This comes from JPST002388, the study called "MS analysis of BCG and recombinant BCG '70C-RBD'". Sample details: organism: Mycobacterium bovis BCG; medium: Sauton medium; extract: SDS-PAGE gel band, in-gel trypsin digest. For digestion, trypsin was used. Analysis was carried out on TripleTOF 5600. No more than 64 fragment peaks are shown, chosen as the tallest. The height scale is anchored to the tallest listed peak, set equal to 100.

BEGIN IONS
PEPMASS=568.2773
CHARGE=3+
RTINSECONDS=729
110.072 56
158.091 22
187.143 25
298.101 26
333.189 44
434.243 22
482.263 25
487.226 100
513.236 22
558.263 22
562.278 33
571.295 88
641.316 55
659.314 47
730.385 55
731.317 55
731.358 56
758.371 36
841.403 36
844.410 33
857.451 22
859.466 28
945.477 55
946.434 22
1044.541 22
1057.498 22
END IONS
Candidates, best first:
#1 RSENATVTLC[Carbamidomethyl]HTGTR: 0.90
Chemical formula: C67H115N25O25S | Calculated monoisotopic mass: 1701.8217 Da | Precursor error: -6.8 ppm | Bonds covered: 9 of 14
Marked peaks: H immonium at 110.072; y1-NH3 at 158.091; y3 at 333.189; y4 at 434.243; b4 at 487.226; b5 at 558.263; parent-H2O^3 at 562.278; y5 at 571.295; b6 at 659.314; a7 at 730.385; y6 at 731.317; b7 at 758.371; b8-H2O at 841.403; y7 at 844.410; y9 at 1044.541